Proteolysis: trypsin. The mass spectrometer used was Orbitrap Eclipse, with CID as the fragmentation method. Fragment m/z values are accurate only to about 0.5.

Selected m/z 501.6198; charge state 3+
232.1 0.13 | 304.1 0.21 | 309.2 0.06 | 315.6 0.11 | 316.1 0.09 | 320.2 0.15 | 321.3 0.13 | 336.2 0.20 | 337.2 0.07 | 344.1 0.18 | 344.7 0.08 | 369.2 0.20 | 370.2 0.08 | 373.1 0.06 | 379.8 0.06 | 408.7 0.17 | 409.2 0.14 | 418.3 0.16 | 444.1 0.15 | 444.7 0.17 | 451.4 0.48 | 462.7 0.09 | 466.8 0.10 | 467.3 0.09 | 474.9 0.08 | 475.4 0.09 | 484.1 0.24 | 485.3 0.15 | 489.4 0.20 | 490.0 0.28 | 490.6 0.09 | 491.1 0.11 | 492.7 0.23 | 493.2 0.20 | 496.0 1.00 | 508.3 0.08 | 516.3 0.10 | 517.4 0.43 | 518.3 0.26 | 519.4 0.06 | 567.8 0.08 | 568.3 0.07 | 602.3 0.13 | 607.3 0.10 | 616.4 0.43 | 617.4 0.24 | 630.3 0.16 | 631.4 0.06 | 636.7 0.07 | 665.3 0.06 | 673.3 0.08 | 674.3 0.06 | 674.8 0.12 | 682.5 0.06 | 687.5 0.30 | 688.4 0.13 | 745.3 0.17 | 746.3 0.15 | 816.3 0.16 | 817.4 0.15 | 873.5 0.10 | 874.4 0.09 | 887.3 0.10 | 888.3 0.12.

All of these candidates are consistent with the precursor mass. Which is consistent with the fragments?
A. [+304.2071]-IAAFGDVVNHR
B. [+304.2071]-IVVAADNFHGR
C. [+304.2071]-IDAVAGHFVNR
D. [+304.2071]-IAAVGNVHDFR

B fits best. Matches among the b and y ions: 4 for A, 19 for B, 4 for C and 5 for D.

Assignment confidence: near certain, 99%
Peak labels: 616.4 [b3], 517.4 [b2], 687.5 [b4], 369.2 [y3], 489.4 [a2], 745.3 [y6], 408.7 [y7^2], 816.3 [y7], 418.3 [b1], 630.3 [y5], 444.1 [y8^2], 232.1 [y2], 688.4 [b4 13C], 315.6 [y5^2], 873.5 [b6], 887.3 [y8], 516.3 [y4], 567.8 [b8^2], 373.1 [y6^2], 379.8 [b5^2], 665.3 [b10^2], 631.4 [y5 13C]